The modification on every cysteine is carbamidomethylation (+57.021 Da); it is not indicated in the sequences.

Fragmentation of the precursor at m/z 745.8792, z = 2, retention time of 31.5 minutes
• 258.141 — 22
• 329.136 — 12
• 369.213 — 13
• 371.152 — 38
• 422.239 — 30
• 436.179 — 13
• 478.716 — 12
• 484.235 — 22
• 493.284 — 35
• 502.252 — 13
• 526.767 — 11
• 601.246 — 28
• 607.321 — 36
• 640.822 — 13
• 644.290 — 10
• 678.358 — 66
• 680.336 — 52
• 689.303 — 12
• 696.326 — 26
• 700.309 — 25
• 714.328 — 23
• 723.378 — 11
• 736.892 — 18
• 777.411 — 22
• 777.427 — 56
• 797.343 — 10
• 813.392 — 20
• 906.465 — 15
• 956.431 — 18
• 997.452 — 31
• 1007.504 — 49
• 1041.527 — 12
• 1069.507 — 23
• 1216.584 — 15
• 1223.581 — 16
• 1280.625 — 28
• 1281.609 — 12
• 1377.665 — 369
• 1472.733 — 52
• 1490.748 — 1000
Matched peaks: y3 (422.24), y4 (493.28), y5 (607.32), y6 (678.36), y7 (777.43), y8 (906.47), y9 (1007.50), y11 (1223.58), y12 (1280.63), y12++ (640.82), y13 (1377.67), b4 (369.21), b5 (484.24), b7 (714.33), b8 (813.39), b11 (1069.51), b12 (1216.58), y2-NH3 (258.14), y13-H2O++ (680.34), b7-H2O (696.33), parent (1490.75), internal-PGTDTE (601.25)
Peptide call: LPGTDTEVANAFQK, confident
Theoretical neutral mass: 1489.7413 Da
Precursor mass error: +1.7 ppm
Matched intensity: 86%
Protein: Dihydrolipoyl dehydrogenase (CCNA_00346, A0A0H3C3C8)
Measured neutral mass: 1489.744 Da
Order not shown by the fragments: Q13-K14

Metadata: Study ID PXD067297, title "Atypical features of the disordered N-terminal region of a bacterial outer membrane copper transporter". Source organism: Caulobacter vibrioides NA1000. The sample: strain: NA1000; medium: PYE. Cleavage enzyme: trypsin. The mass spectrometer was timsTOF Pro.